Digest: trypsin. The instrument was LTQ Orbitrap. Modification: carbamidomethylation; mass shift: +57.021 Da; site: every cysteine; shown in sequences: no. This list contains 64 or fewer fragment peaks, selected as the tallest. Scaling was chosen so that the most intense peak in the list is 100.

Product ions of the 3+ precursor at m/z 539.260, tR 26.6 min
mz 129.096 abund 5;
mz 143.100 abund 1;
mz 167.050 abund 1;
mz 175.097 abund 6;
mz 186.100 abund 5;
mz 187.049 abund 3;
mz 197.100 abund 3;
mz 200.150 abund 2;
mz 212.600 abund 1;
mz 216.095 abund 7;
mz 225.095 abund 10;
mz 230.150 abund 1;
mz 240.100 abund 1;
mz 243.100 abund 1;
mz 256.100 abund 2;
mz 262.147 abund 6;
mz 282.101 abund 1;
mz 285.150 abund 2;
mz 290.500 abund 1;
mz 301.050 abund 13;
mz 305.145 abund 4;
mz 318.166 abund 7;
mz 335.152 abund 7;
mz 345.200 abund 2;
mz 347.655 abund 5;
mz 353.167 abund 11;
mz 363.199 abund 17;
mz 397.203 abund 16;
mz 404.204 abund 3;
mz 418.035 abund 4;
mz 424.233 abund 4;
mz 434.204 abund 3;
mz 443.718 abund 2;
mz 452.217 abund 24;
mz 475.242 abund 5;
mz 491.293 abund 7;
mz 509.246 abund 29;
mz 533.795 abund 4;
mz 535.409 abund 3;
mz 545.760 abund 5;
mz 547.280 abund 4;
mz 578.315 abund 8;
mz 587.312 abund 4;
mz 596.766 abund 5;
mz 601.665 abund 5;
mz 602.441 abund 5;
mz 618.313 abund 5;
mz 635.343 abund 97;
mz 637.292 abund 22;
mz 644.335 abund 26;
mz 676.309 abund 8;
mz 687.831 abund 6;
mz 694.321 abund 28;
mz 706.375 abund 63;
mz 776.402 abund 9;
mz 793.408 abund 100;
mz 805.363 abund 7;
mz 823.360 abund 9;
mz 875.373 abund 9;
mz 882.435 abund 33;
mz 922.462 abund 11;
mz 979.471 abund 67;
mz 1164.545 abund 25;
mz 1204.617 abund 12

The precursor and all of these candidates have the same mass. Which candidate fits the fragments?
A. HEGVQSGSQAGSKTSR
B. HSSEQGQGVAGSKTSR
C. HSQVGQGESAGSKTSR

The answer is C, HSQVGQGESAGSKTSR.

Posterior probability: 0.99
Peak assignments: {"793.408": "y8", "635.343": "y6", "979.471": "y10", "706.375": "y7", "509.246": "b5", "694.321": "b7", "1164.545": "y12", "452.217": "b4", "637.292": "b6", "363.199": "y3", "397.203": "y8 2+", "922.462": "y9", "225.095": "b2", "776.402": "y8-NH3", "823.360": "b8", "578.315": "y5", "676.309": "b7-H2O", "216.095": "internal-SQ", "805.363": "b8-H2O", "335.152": "b3-H2O", "491.293": "y4", "687.831": "y14-NH3 2+", "262.147": "y2", "545.760": "y11-NH3 2+", "618.313": "y6-NH3", "434.204": "b4-H2O", "197.100": "a2"}